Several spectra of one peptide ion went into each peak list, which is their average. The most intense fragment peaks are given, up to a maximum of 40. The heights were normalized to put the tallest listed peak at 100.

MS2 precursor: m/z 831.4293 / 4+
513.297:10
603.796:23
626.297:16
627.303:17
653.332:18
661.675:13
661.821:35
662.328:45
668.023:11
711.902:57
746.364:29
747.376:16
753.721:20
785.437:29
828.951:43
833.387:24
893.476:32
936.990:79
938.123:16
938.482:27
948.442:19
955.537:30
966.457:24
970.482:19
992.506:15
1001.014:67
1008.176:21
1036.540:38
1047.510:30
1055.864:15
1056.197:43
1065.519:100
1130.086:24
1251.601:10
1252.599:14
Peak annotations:
513.297	b6
626.297	b13^2
661.821	b14^2
662.328	b14^2 13C
711.902	y13^2
785.437	y14^2
828.951	y15^2
893.476	y16^2
936.990	y17^2
948.442	b11-H2O
955.537	y9
966.457	b11
970.482	y27^3
992.506	y18-NH3^2
1001.014	y18^2
1008.176	y28^3
1036.540	y19^2
1047.510	b12-H2O
1065.519	b12
1251.601	b13
1252.599	b13 13C
Putative IDs:
- SAAAIVGHDGSVWAQSESFPELKPEEVAGIIK (prob. 0.90)
Modifications: none
Elemental formula: C149H232N38O48
Cleavages seen: 13 of 31
Organism: Zea mays
Order taken from the database: S1-A4, G7-S11, P20-K23, P24-K32

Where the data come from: Sampled organism(s): Zea mays. MS/MS fragmentation: CID.